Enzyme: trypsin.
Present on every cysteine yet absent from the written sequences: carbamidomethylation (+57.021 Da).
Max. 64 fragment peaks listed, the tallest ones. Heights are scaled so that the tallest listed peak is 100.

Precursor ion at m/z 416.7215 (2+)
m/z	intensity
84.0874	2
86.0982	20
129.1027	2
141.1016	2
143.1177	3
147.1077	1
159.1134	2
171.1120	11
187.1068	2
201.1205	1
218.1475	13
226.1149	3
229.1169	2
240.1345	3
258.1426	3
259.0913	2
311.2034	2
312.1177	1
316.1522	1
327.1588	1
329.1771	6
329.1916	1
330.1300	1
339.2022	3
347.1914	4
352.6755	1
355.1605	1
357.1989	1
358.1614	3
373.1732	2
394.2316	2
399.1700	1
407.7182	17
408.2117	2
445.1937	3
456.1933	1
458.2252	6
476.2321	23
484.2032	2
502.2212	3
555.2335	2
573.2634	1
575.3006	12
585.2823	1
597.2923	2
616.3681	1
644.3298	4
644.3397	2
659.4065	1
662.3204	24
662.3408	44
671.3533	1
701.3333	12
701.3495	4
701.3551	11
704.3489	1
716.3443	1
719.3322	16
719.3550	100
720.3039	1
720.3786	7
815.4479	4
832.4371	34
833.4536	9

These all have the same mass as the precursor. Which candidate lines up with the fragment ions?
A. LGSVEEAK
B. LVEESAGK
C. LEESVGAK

Chosen: A (LGSVEEAK). The b and y ion matches total 8 for A, 1 for B and 2 for C.

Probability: 99%
Assignments: y2 (218.15) | y3 (347.19) | y4 (476.23) | y5 (575.30) | y6 (662.34) | y7 (719.36) | b2 (171.11) | b3 (258.14) | y1-H2O (129.10) | y2-NH3 (201.12) | y3-H2O (329.18) | y4-H2O (458.23) | y6-H2O (644.33) | y7-H2O (701.35) | b3-H2O (240.13) | b4-H2O (339.20) | b6-H2O (597.29) | a2 (143.12) | p-H2O++ (407.72) | p-NH3++ (408.21) | p (832.44) | int. SV-CO (159.11) | int. SV (187.11) | int. VE (229.12) | int. EE (259.09) | int. EEA-H2O (312.12) | int. EEA (330.13) | int. VEE (358.16) | int. GSVE (373.17) | int. SVEE (445.19) | immonium L/I (86.10)